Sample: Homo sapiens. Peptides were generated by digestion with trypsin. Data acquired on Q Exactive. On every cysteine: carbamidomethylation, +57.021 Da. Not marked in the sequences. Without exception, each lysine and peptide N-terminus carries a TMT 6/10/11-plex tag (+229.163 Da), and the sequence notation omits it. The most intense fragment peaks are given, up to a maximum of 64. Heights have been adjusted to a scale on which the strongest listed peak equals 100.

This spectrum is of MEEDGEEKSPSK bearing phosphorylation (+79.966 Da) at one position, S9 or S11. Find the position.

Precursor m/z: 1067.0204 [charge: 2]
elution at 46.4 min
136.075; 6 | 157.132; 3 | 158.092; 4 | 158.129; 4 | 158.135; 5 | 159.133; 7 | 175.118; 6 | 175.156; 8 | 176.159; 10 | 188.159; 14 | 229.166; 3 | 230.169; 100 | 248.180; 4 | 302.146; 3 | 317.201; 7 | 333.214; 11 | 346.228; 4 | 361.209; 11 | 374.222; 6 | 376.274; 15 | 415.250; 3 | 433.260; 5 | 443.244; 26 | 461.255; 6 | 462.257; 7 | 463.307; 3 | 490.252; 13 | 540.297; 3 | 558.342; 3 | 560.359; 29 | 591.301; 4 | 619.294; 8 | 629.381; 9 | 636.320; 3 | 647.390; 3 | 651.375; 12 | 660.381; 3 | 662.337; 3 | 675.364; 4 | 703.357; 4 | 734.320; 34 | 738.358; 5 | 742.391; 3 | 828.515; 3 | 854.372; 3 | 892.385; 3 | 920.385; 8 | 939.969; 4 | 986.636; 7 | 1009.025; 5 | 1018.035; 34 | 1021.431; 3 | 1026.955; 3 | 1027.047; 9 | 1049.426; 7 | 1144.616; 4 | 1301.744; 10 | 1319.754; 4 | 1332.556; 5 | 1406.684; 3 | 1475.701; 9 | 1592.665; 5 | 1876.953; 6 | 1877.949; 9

The peptide is MEEDGEEKS[Phospho]PSK; the site is S9. Agreement with y2 at 463.307 and y3 at 560.359 is found for S9 but not for S11.

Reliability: 0.99
Fragment assignments:
y1: 376.27
y2: 463.31
y3: 560.36
b1: 361.21
b2: 490.25
b3: 619.29
b4: 734.32
b6: 920.39
b7: 1049.43
b8: 1406.68
y4-H3PO4: 629.38
y5-H3PO4: 986.64
y6-H3PO4^2: 558.34
y8-H3PO4: 1301.74
y8-H3PO4^2: 651.38
b9-H3PO4: 1475.70
b9-H3PO4^2: 738.36
a1: 333.21
a2: 462.26
a3: 591.30
a6: 892.39
a7: 1021.43
precursor-H3PO4^2: 1018.04
intact tag: 230.17